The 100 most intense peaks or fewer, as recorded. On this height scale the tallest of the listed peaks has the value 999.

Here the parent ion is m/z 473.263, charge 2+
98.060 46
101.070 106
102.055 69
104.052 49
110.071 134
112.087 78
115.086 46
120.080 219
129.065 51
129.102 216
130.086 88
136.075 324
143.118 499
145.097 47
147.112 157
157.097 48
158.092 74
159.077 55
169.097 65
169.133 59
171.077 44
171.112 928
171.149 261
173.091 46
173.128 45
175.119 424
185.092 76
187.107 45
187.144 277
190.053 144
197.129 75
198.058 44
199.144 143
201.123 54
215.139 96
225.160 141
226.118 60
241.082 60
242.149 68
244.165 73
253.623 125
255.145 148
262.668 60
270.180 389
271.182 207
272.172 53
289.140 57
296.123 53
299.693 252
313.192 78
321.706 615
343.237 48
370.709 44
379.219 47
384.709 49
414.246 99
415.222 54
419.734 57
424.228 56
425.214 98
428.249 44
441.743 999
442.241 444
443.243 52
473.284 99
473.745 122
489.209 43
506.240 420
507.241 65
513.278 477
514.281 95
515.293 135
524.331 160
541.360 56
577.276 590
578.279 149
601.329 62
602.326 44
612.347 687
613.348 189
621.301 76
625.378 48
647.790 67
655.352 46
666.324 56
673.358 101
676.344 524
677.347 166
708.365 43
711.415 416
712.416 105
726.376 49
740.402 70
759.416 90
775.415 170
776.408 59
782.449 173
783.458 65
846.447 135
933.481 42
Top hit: VAVVAPM[+15.9949]SR
Posterior probability: 0.99
Mods: oxidation on M7; Theoretical neutral mass: 944.5113 Da; Backbone bonds with an ion: 6 of 8; Species: Homo sapiens; Neutral mass: 944.511 Da; Order not fixed by the main ion series: P6-S8
Peak labels: 104.052 imm(M) | 112.087 imm(R-17) | 143.118 a2 | 158.092 y1-17 | 171.112 b2 | 175.119 y1 | 253.623 y4^2 | 270.180 b3 | 289.140 y5^2 | 442.241 y4-64 | 443.243 y4-64 M+1 | 489.209 y4-17 | 506.240 y4 | 507.241 y4 M+1 | 513.278 y5-64 | 514.281 y5-64 M+1 | 577.276 y5 | 578.279 y5 M+1 | 612.347 y6-64 | 613.348 y6-64 M+1 | 676.344 y6 | 677.347 y6 M+1 | 711.415 y7-64 | 712.416 y7-64 M+1 | 775.415 y7 | 782.449 y8-64 | 783.458 y8-64 M+1 | 846.447 y8

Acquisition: Material from Homo sapiens was analysed. The sample: strain: OSU-CLL; material: cells; treatment: alkyne-tagged analog 19; time: 2 h; extract: click-chemistry biotin azide streptavidin pull-down, tryptic digest. The proteins had been digested by trypsin. The mass spectrometer used was Orbitrap Fusion Lumos, with HCD as the fragmentation method.